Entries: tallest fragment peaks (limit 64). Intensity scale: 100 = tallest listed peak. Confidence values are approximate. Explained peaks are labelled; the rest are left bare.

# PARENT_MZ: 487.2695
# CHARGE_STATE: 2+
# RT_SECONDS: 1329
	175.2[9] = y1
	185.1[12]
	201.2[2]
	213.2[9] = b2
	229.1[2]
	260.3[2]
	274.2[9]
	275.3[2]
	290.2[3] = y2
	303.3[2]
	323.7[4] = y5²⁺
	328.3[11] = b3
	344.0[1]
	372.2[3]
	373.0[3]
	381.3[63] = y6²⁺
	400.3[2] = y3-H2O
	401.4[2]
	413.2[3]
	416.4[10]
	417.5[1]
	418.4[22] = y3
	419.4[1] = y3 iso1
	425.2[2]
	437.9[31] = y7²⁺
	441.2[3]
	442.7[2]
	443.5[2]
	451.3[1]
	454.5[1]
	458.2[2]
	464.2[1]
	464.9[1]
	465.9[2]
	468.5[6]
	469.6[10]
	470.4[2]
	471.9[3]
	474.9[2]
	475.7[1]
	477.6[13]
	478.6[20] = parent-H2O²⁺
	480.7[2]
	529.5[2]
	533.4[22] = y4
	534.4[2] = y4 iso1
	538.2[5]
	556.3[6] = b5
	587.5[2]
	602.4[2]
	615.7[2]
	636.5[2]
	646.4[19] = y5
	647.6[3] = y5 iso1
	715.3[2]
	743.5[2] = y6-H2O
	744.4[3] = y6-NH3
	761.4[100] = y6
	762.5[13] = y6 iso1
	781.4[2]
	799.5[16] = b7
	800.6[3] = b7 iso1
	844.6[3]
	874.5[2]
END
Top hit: VIDIDKDR
Chance of being right: 0.99
Alternatives: -
Modifications: none; Formula: C41H72N12O15; Calculated mass: 972.5240 Da; Mass error: +0.4 ppm; Share of listed intensity explained: 73%; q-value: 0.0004; Neutral mass: 972.524 Da

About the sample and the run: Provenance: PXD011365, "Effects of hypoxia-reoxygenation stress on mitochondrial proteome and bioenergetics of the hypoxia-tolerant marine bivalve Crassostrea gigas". Taxonomy: Magallana gigas. Recorded for this sample: material: gill mitochondria. The protein sample was treated with trypsin for digestion. The technique used to fragment the peptides was CID. The fragment scans are low resolution (about ±0.5 m/z).